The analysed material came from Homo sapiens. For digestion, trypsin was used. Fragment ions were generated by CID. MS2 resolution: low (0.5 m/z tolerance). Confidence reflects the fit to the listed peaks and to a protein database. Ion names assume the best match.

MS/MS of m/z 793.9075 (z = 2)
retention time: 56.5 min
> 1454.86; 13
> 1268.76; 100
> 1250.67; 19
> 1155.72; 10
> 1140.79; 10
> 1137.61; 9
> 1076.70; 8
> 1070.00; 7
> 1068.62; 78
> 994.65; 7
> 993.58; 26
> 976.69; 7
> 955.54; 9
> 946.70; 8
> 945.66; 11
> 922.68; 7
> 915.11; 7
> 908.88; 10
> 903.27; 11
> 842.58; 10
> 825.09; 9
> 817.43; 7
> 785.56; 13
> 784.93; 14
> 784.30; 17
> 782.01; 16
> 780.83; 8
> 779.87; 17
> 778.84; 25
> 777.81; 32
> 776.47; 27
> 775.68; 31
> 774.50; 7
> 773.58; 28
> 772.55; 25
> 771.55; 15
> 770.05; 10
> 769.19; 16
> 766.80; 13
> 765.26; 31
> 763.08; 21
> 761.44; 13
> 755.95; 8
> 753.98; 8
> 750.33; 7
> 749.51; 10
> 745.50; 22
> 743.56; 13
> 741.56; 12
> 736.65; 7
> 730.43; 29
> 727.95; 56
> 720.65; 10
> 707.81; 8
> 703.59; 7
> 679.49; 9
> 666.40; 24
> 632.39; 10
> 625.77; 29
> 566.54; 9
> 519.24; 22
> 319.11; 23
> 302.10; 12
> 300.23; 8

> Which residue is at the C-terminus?
Asparagine, symbol N.

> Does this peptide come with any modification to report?
No modifications to list.

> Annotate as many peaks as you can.
y2 at 319.11; y4 at 519.24; y5 at 632.39; y6 at 745.50; b3 at 300.23; b9 at 955.54; b10 at 1068.62; b11 at 1155.72; b12 at 1268.76; b13 at 1454.86; y2-NH3 at 302.10; b11-H2O at 1137.61; b12-H2O at 1250.67; b8 or y7-NH3 at 842.58; precursor-H2O++ at 784.93

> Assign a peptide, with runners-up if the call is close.
VSIDPESNIISIWN
How sure: confident, 99%

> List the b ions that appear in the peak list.
b3, b9, b10, b11, b12 and b13.

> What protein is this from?
DNA topoisomerase 2-beta (TOP2B, Q02880), residues 128 to 141.

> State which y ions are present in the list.
y2, y4, y5 and y6.

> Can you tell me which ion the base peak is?
The signal at m/z 1268.76 corresponds to b12, namely the first 12 residues (VSIDPESNIISI), charge 1+.